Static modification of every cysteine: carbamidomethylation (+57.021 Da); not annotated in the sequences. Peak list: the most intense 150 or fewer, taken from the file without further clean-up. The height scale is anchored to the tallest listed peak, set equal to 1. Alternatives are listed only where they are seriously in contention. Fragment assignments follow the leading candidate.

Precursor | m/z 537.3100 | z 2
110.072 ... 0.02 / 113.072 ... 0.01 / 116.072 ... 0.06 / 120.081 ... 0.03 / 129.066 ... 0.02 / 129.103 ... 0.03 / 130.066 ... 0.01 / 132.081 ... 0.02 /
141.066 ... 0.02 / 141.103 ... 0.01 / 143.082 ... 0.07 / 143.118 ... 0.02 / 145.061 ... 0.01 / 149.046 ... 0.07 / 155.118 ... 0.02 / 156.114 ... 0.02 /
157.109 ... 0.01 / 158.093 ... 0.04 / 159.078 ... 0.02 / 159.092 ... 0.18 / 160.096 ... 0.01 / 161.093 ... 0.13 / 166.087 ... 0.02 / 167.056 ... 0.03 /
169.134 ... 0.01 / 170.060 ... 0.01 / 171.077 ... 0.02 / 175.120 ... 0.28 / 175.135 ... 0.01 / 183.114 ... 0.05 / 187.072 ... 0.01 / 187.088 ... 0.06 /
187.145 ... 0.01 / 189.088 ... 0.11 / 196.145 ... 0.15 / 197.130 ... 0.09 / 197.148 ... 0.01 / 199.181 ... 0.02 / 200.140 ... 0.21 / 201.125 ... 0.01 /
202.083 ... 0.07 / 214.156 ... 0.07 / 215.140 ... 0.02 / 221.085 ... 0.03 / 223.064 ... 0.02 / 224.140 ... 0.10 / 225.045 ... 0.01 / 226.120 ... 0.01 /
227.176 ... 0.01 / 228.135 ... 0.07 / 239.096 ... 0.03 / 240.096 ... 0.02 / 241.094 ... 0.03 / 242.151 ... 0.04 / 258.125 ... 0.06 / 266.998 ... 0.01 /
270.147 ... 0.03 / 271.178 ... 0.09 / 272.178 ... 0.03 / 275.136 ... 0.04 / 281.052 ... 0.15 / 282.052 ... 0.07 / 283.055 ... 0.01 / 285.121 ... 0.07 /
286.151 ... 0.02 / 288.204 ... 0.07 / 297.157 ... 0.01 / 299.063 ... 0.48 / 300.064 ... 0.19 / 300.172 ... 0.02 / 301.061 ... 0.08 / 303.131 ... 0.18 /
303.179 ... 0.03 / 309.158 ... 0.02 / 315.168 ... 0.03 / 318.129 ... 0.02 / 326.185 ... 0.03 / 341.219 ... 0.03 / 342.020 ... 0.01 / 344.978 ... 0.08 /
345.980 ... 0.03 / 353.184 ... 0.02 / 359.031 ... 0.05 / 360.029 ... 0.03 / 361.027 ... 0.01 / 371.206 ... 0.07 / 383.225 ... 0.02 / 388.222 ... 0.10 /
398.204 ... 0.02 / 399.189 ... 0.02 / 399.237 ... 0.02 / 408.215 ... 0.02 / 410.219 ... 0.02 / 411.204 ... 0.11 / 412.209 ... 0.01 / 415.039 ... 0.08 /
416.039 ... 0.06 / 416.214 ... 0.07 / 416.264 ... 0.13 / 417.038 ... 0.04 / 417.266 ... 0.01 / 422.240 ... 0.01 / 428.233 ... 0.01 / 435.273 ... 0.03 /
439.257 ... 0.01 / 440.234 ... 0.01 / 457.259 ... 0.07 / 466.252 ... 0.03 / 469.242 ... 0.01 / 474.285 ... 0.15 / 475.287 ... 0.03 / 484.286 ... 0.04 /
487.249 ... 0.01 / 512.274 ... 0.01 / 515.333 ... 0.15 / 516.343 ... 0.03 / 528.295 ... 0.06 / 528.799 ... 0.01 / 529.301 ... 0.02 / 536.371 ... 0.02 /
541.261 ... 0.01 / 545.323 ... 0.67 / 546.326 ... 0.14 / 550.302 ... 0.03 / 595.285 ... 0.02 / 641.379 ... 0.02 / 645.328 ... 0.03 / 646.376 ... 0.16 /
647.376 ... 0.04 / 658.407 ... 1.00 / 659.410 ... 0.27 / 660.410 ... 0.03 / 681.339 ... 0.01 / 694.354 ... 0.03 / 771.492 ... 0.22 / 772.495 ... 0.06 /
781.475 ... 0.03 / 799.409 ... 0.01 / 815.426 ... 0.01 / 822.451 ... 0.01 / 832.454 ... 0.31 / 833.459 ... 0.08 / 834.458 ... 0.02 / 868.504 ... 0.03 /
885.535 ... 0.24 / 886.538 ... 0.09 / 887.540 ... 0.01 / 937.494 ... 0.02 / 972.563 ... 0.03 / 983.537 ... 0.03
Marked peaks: 175.120: y1+ +R, 288.204: y2+ +L, 474.285: y3+ +W, 545.323: y4+ +A, 658.407: y5+ +I, 771.492: y6+ +I, 885.535: y7+ +N, 972.563: y8+ +S, 189.088: b2+ +TS, 303.131: b3+ +N, 416.214: b4+ +I, 157.109: y1-H2O+, 158.093: y1-NH3+, 271.178: y2-NH3+, 457.259: y3-NH3+, 528.295: y4-NH3+, 641.379: y5-NH3+, 868.504: y7-NH3+, 171.077: b2-H2O+, 285.121: b3-H2O+, 398.204: b4-H2O+, 399.189: b4-NH3+, 512.274: b5-NH3+, 161.093: a2+, 275.136: a3+, 388.222: a4+, 199.181: int(II-CO), 200.140: int(NI-CO), 202.083: int(SN), 227.176: int(II), 228.135: int(NI), 258.125: int(AW), 272.178: int(WL-CO), 297.157: int(SNI-H2O), 300.172: int(WL), 315.168: int(SNI), 341.219: int(NII), 159.092: imm. W, 160.096: imm. W 13C, 475.287: y3+ 13C, 529.301: y4-NH3+ 13C, 546.326: y4+ 13C, 659.410: y5+ 13C, 660.410: y5+ 13C2, 772.495: y6+ 13C, 886.538: y7+ 13C, 887.540: y7+ 13C2
Call: TSNIIAWLR
Reliability: confident, 99%
Modified residues: none; Elemental formula: C49H80N14O13; Mass error: +2.3 ppm; Organism: Homo sapiens; Neutral mass: 1072.605 Da; Stretches of unproven order: none

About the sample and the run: Sample from Homo sapiens. Fragmentation used: HCD.